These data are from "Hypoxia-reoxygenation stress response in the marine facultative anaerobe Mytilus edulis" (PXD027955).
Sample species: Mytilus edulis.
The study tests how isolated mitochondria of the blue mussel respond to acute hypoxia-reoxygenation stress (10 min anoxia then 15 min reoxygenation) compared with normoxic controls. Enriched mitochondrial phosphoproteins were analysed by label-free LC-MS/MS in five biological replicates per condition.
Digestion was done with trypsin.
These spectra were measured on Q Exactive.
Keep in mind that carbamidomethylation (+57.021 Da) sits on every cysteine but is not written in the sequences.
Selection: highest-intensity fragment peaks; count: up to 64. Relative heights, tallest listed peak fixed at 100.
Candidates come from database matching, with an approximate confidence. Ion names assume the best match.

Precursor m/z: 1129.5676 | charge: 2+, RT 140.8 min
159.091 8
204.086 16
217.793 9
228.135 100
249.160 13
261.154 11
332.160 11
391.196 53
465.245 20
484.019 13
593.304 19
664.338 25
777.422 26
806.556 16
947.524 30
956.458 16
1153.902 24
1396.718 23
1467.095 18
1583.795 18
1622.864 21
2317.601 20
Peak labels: W immonium = 159.091, b2 = 228.135, y2 = 261.154, b3 = 391.196, y4 = 465.245, y5 = 593.304, y6 = 664.338, y7 = 777.422, y9 = 947.524, y13 = 1396.718
Best candidate: INYLGDWGTQYGLLAQGFNK
Reliability: 90%
Elemental formula: C105H152N26O30 | Calculated mass: 2257.1168 Da | Error: +1.7 ppm | Explained intensity: 62% | Cleavages seen: 9 of 19 | From protein: Probable arginine--tRNA ligase, mitochondrial (MEDL_28248, A0A8S3S861) | Species: Mytilus edulis | Measured neutral mass: 2257.121 Da | Order not shown by the fragments: I1-N2, L4-W7, G8-Y11, G12-L13, G17-F18, N19-K20